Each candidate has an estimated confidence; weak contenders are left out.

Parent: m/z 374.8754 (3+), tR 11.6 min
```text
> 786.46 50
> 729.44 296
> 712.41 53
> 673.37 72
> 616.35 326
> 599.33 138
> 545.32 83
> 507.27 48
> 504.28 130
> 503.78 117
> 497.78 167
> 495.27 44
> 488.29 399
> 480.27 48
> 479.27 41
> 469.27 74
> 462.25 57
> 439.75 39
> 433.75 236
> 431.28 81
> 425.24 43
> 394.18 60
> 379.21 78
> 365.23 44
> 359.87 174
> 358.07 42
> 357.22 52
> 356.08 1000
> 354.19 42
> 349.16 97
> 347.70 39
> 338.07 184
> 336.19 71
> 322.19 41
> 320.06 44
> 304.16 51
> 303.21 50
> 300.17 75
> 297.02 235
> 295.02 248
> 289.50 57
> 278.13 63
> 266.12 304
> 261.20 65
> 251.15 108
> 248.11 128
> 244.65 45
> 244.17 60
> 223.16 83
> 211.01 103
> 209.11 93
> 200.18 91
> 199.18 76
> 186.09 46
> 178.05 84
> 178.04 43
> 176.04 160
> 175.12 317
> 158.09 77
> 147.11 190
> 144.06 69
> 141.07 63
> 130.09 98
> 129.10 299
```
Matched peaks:
175.12 y1 +R
303.21 y2 +K
431.28 y4 +GA
488.29 y5 +G
244.65 y5 2+
616.35 y6 +Q
729.44 y7 +L
365.23 y7 2+
433.75 y8 2+ +H
289.50 y8 3+
469.27 y9 2+ +A
497.78 y10 2+ +G
186.09 b2 +[Carbamidomethyl]-AG
394.18 b4 +AH
507.27 b5 +L
599.33 y6-NH3
300.17 y6-NH3 2+
712.41 y7-NH3
425.24 y8-NH3 2+
158.09 a2
479.27 a5
266.12 int. GAH
322.19 int. AHL
379.21 int. HLQ
Top candidate: [Carbamidomethyl]-AGAHLQGGAKR, 90%
Modifications: carbamidomethylation on the N-terminus; Molecular formula: C46H79N19O14; Matched intensity: 39%; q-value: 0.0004; Source protein: Glyceraldehyde-3-phosphate dehydrogenase (GAPDH, P04406); Observed mass: 1121.604 Da; Order not shown by the fragments: G8-A9

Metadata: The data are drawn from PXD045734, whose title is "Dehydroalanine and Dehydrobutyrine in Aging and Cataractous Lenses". Organism of origin: Homo sapiens. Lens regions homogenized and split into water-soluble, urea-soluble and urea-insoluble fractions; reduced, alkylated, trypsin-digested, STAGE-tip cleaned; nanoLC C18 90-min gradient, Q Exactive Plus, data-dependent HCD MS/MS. Sample conditions: material: lens fiber cells; extract: urea-insoluble fraction. Protein cleavage by trypsin. The method of fragmentation was HCD.